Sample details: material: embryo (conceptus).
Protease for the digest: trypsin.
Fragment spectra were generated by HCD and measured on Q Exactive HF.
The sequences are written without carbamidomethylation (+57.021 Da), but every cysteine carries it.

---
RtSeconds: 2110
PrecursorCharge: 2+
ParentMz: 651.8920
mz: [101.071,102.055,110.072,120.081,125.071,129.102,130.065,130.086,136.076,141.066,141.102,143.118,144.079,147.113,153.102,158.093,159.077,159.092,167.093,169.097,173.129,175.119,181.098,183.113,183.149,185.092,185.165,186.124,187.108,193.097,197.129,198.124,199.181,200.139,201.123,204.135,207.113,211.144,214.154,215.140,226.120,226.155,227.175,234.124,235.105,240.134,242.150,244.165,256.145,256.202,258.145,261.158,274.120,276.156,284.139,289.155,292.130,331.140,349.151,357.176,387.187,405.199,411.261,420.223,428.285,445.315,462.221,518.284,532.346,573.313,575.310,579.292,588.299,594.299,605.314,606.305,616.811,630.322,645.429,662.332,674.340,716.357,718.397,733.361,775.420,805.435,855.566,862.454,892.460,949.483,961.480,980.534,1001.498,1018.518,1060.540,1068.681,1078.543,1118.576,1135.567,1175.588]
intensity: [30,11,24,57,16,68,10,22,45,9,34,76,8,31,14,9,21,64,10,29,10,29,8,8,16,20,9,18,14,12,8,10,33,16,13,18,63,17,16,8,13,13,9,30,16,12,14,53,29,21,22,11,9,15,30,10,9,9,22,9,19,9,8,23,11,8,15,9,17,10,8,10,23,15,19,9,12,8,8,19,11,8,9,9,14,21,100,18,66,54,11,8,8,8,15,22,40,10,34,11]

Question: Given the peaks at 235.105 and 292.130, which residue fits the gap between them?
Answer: The gap amounts to 57.025; the matching residue is glycine (G) at residue mass 57.021.

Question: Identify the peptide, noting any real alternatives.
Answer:
- SFGGVPLISLGKK (high)

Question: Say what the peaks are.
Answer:
855.57  y8
129.10  y1-H2O
207.11  a2
120.08  immonium F
147.11  y1
1068.68  y11
130.09  y1-NH3
349.15  b4
532.35  y5
235.11  b2
428.29  y8(2+)
331.14  b4-H2O
274.12  b3-H2O
292.13  b3
445.32  y4
645.43  y6

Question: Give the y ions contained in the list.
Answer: y1, y4, y5, y6, y8 and y11.